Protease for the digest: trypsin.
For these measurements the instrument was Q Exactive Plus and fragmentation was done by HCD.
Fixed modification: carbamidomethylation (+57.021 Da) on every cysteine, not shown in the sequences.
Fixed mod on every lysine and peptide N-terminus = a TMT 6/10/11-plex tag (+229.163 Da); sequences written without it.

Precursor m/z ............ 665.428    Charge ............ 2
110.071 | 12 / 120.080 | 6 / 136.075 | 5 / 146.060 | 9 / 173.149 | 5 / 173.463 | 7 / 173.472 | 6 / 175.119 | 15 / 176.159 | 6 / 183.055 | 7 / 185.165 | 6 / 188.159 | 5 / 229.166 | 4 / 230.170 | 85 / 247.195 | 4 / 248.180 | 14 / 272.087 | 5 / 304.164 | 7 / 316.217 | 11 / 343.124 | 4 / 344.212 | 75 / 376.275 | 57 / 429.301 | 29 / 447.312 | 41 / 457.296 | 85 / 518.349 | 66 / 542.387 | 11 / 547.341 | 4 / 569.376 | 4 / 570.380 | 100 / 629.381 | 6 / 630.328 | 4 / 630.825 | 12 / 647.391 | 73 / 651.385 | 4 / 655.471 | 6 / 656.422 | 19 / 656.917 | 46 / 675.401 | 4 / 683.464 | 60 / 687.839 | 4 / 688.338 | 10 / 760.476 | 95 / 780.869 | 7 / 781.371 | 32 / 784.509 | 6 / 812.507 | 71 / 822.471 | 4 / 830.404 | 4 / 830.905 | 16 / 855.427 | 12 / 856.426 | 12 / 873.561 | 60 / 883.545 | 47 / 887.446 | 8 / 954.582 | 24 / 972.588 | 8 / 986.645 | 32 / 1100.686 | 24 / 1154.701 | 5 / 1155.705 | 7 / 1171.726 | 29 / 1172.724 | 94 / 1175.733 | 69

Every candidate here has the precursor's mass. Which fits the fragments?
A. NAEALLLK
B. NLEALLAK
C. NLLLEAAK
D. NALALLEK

C fits best. Series b and y, matched ions: 4 for A, 8 for B, 14 for C and 4 for D.

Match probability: 99%
Peak assignments: 376.275 y1; 447.312 y2; 518.349 y3; 647.391 y4; 760.476 y5; 873.561 y6; 986.645 y7; 344.212 b1; 457.296 b2; 570.380 b3; 683.464 b4; 812.507 b5; 883.545 b6; 954.582 b7; 629.381 y4-H2O; 316.217 a1; 429.301 a2; 542.387 a3; 655.471 a4; 784.509 a5; 656.422 p-H2O 2+; 656.917 p-NH3 2+; 230.170 cleaved tag